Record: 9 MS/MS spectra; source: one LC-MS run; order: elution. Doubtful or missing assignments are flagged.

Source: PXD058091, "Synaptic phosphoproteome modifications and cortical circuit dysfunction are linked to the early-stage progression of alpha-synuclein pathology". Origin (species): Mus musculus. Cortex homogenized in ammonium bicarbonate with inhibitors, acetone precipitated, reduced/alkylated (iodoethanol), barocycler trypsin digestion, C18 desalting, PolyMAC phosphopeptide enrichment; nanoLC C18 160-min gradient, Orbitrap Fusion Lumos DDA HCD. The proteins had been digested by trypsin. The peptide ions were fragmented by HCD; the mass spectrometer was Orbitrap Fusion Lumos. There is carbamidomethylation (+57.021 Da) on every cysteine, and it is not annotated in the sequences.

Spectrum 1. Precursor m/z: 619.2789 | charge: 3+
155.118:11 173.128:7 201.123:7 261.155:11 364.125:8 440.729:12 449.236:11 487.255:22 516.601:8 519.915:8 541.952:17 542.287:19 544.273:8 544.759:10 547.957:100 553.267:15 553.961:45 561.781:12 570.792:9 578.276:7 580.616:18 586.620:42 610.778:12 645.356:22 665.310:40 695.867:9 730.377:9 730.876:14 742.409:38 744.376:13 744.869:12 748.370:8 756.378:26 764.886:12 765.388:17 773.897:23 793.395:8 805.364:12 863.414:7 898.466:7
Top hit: LSS(+79.97)LRAS(+79.97)TSKSESSQK
Confidence in the match: 0.40
Alternatives: LSS(+79.97)LRAST(+79.97)SKSESSQK (0.20); LSS(+79.97)LRASTS(+79.97)KSESSQK (0.20)
Ions assigned (best match): [(449.236, "y4"), (578.276, "y5"), (665.310, "y6"), (793.395, "y7"), (440.729, "y8^2"), (201.123, "b2"), (863.414, "y8-NH3"), (695.867, "y13-H3PO4^2"), (173.128, "a2"), (586.620, "precursor-H3PO4^3")]

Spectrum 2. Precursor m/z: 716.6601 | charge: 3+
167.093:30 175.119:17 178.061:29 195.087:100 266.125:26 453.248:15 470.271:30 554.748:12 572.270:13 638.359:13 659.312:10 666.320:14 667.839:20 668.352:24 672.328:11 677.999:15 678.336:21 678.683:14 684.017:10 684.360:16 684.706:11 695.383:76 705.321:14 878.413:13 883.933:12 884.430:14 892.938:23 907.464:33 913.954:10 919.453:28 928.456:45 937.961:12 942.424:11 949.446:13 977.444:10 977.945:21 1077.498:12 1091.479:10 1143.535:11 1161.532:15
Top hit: GHAGGQRPEPSS(+79.97)PDGPAPPTR
Confidence in the match: 0.70
Alternatives: GHAGGQRPEPS(+79.97)SPDGPAPPTR (0.20)
Ions assigned (best match): [(175.119, "y1"), (470.271, "y4"), (638.359, "y6"), (695.383, "y7"), (907.464, "y9"), (977.444, "y19^2"), (195.087, "b2"), (266.125, "b3"), (453.248, "y4-NH3"), (892.938, "y18-H3PO4^2"), (928.456, "y19-H3PO4^2"), (1143.535, "b12-H3PO4"), (572.270, "b12-H3PO4^2"), (167.093, "a2"), (977.945, "y19^2 iso1")]

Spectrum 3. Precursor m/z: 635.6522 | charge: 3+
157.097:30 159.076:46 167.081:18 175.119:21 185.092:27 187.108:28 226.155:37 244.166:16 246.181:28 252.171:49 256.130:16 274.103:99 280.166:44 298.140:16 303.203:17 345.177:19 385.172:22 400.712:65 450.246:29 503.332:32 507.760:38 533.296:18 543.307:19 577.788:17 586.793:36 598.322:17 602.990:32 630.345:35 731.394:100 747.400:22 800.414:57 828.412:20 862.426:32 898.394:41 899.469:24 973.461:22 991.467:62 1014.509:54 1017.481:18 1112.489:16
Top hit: SPAEVKS(+79.97)PAEAKSPAEVK
Confidence in the match: 0.90
Ions assigned: [(246.181, "y2"), (630.345, "y6"), (185.092, "b2"), (256.130, "b3"), (385.172, "b4"), (598.322, "y12-H3PO4^2"), (167.081, "b2-H2O"), (157.097, "a2"), (602.990, "precursor-H3PO4^3")]

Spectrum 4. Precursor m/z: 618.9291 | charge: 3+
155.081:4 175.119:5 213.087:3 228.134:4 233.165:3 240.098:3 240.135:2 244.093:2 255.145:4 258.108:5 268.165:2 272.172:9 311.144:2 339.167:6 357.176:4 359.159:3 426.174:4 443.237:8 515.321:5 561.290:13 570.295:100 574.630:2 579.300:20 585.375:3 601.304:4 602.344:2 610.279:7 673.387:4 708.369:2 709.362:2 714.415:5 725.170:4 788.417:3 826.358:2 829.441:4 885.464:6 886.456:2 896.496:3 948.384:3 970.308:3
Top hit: S(+79.97)HSS(+79.97)PSLNPDASPVTAK
Confidence in the match: 0.45
Alternatives: SHS(+79.97)S(+79.97)PSLNPDASPVTAK (0.15); S(+79.97)HS(+79.97)SPSLNPDASPVTAK (0.10); S(+79.97)HSSPS(+79.97)LNPDASPVTAK (0.05)
Ions assigned (best match): [(515.321, "y5"), (602.344, "y6"), (673.387, "y7"), (788.417, "y8"), (885.464, "y9"), (443.237, "y9^2"), (970.308, "b8"), (725.170, "b6-H2O")]

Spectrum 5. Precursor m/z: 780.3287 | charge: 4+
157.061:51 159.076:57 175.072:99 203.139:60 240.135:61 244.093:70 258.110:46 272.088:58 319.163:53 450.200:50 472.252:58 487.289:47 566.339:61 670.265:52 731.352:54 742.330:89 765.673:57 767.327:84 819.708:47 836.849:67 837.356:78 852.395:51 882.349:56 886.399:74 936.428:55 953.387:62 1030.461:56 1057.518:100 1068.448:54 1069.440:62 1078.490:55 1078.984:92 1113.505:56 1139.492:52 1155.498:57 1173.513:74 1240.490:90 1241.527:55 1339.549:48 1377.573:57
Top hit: SSSSTTASSS(+79.97)PSTVVHSAHSEAADSTEMGDK
Confidence in the match: 0.35
Alternatives: SSSSTTAS(+79.97)SSPSTVVHSAHSEAADSTEMGDK (0.15); SSSSTT(+79.97)ASSSPSTVVHSAHSEAADSTEMGDK (0.10); SSS(+79.97)STTASSSPSTVVHSAHSEAADSTEMGDK (0.05)
Ions assigned (best match): [(319.163, "y3"), (450.200, "y4"), (767.327, "y7"), (882.349, "y8"), (953.387, "y9"), (1240.490, "y12"), (1377.573, "y13"), (836.849, "y16^2"), (886.399, "y17^2"), (1078.490, "y21^2"), (175.072, "b2"), (157.061, "b2-H2O"), (244.093, "b3-H2O"), (258.110, "internal AAD"), (837.356, "y16^2 iso1"), (1078.984, "y21^2 iso1")]

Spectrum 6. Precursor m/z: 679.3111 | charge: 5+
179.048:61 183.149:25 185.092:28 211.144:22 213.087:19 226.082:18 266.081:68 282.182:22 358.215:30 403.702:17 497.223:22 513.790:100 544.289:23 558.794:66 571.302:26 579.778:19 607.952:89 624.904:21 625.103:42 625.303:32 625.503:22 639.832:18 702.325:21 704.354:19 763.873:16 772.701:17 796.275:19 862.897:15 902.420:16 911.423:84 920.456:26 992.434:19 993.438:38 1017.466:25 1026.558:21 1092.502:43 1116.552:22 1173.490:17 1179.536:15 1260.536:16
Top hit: SSS(+79.97)PTSHWKPLAPDPSDDEHDPVDSISRPR
Confidence in the match: 0.45
Alternatives: S(+79.97)SSPTSHWKPLAPDPSDDEHDPVDSISRPR (0.15); SS(+79.97)SPTSHWKPLAPDPSDDEHDPVDSISRPR (0.15); SSSPTS(+79.97)HWKPLAPDPSDDEHDPVDSISRPR (0.10)
Ions assigned (best match): [(358.215, "y6^2"), (513.790, "y9^2"), (571.302, "y10^2"), (639.832, "y11^2"), (704.354, "y12^2"), (862.897, "y15^2"), (911.423, "y16^2"), (607.952, "y16^3"), (1017.466, "y18^2"), (702.325, "y19^3"), (902.420, "y16-H2O^2"), (282.182, "internal PLA")]

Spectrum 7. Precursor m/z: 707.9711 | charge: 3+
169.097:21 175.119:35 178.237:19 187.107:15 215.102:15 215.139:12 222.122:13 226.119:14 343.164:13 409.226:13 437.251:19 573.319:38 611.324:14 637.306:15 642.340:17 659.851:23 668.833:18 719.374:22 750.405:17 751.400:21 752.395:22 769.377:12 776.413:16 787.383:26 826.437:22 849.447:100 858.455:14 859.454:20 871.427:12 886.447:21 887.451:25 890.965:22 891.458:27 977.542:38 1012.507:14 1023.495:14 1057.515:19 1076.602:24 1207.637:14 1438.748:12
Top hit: MDRPSISVTS(+79.97)PMS(+79.97)PGMLR
Confidence in the match: 0.80
Alternatives: MDRPSISVT(+79.97)SPMS(+79.97)PGMLR (0.10)
Ions assigned (best match): [(175.119, "y1"), (573.319, "y5"), (787.383, "b7"), (886.447, "b8"), (642.340, "y6-H3PO4"), (769.377, "b7-H2O"), (858.455, "a8")]

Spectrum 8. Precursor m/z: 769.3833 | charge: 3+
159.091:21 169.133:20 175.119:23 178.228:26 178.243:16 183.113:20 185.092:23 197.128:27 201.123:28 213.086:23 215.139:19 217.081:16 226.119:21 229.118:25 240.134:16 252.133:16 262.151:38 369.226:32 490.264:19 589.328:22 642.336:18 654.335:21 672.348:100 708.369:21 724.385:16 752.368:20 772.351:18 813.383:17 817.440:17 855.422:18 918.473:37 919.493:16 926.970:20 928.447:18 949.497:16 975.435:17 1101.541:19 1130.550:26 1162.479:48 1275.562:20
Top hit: (-17.03)-QRS(+79.97)LEQLDELITDLVIDSR
Confidence in the match: 0.90
Ions assigned: [(175.119, "y1"), (262.151, "y2"), (490.264, "y4"), (589.328, "y5"), (817.440, "y7"), (1162.479, "b9"), (1275.562, "b10")]

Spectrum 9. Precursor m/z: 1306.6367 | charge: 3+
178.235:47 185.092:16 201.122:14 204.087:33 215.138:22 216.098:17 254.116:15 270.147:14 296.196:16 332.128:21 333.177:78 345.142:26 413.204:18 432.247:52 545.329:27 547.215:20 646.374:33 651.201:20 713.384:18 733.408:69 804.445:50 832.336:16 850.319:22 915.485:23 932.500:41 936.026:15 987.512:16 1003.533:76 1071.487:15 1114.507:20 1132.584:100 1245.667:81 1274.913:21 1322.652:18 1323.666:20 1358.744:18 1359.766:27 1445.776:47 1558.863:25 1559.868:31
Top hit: DSFSQESS(+79.97)PSSPSDLAKLESTVLSILEAQASTLVGEK
Confidence in the match: 0.25
Alternatives: DSFSQESSPSS(+79.97)PSDLAKLESTVLSILEAQASTLVGEK (0.25); DSFSQES(+79.97)SPSSPSDLAKLESTVLSILEAQASTLVGEK (0.05); DSFSQESSPSSPS(+79.97)DLAKLESTVLSILEAQASTLVGEK (0.05)
Ions assigned (best match): [(333.177, "y3"), (432.247, "y4"), (545.329, "y5"), (646.374, "y6"), (733.408, "y7"), (804.445, "y8"), (932.500, "y9"), (1003.533, "y10"), (1132.584, "y11"), (1245.667, "y12"), (1358.744, "y13"), (1445.776, "y14"), (1558.863, "y15"), (915.485, "y9-NH3"), (332.128, "b3-H2O"), (547.215, "b5-H2O"), (850.319, "b8-H3PO4"), (185.092, "internal PS"), (201.122, "internal TV"), (215.138, "internal TL"), (216.098, "internal SQ"), (345.142, "internal SQE"), (413.204, "internal PSDL"), (1559.868, "y15 iso1")]